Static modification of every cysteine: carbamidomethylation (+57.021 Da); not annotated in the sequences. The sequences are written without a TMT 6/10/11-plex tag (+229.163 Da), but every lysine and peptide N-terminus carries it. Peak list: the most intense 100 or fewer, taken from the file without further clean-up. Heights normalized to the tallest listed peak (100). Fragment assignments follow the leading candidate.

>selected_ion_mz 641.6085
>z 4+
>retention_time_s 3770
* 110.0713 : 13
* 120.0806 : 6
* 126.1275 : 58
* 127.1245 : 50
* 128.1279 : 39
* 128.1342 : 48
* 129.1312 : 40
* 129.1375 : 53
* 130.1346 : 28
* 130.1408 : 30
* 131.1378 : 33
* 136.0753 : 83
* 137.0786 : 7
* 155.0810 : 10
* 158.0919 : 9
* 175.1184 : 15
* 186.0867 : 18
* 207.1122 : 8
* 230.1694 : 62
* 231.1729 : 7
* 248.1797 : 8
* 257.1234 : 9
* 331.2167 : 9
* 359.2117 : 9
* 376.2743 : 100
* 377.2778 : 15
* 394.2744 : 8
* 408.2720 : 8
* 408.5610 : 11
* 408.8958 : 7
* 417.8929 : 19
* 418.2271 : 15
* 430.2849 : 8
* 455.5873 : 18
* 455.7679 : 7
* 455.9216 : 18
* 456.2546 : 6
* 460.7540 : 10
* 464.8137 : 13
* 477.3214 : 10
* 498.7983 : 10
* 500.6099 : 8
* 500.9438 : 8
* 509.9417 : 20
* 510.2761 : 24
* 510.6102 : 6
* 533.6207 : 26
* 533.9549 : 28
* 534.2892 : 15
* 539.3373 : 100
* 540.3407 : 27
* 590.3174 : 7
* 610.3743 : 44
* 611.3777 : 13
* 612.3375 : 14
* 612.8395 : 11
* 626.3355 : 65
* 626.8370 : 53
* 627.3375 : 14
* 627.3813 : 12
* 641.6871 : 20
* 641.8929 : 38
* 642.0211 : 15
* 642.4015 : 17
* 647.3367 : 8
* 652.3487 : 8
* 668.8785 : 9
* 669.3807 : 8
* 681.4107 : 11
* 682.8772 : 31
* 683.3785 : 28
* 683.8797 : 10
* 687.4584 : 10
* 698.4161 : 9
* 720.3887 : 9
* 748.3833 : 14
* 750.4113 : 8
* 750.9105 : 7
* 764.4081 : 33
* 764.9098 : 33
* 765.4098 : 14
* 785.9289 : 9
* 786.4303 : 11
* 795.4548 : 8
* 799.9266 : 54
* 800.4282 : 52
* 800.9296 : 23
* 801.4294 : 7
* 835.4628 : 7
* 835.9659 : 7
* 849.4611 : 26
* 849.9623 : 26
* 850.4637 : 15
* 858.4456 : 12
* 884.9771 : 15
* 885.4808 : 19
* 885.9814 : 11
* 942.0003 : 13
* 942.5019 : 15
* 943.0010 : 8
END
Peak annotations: 376.2743 y1 +K | 539.3373 y2 +Y | 610.3743 y3 +A | 681.4107 y4 +A | 795.4548 y5 +N | 359.2117 b1 +E | 460.7540 b5++ | 626.3355 b8++ +PPH | 417.8929 b8+++ | 682.8772 b9++ +L | 455.5873 b9+++ | 509.9417 b10+++ +Y | 799.9266 b11++ +A | 533.6207 b11+++ | 849.4611 b12++ +V | 884.9771 b13++ +A | 590.3174 b13+++ | 942.0003 b14++ +N | 331.2167 a1 | 158.0919 int(AN-CO) | 186.0867 int(AN) | 257.1234 int(ANA) | 110.0713 imm. H | 136.0753 imm. Y | 230.1694 tag ion | 126.1275 reporter | 127.1245 reporter | 128.1279 reporter | 128.1342 reporter | 129.1312 reporter | 129.1375 reporter | 130.1346 reporter | 130.1408 reporter | 131.1378 reporter | 137.0786 imm. Y 13C | 231.1729 tag ion 13C | 377.2778 y1 13C | 418.2271 b8+++ 13C | 455.9216 b9+++ 13C | 456.2546 b9+++ 13C2 | 510.2761 b10+++ 13C | 510.6102 b10+++ 13C2 | 533.9549 b11+++ 13C | 534.2892 b11+++ 13C2 | 540.3407 y2 13C | 611.3777 y3 13C | 626.8370 b8++ 13C | 627.3375 b8++ 13C2 | 683.3785 b9++ 13C | 683.8797 b9++ 13C2 | 800.4282 b11++ 13C | 800.9296 b11++ 13C2 | 801.4294 b11++ 13C3 | 849.9623 b12++ 13C | 850.4637 b12++ 13C2 | 885.4808 b13++ 13C | 885.9814 b13++ 13C2 | 942.5019 b14++ 13C | 943.0010 b14++ 13C2
Proposed sequence: ELYERPPHLYAVANAAYK - good
Mods: only the fixed ones | Calculated mass: 2562.4000 Da | Error: +1.9 ppm | Share of listed intensity explained: 77% | Bond coverage: 12 of 17 | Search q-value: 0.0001 | Protein match: Unconventional myosin-Ig (Myo1g, Q5SUA5) | Taxon: Mus musculus | Neutral mass: 2562.405 Da | Order not fixed by the main ion series: L2-R5, P6-H8

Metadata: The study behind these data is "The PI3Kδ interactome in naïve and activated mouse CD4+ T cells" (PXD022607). Source species: Mus musculus. Affinity purification of biotin-tagged PI3K p110δ from primary mouse CD4+ T cells, compared with control purifications from BirA-only mice, identifies the p110δ interactome. Purifications from unstimulated and TCR-stimulated cells were compared, and the interactome of naïve CD4+ T cells was compared with that of IL-2-expanded T cell blasts. Three independent experiments were TMT10plex-labelled and pooled. Digested with trypsin. Instrument used: Q Exactive Plus. Fragmentation used: HCD.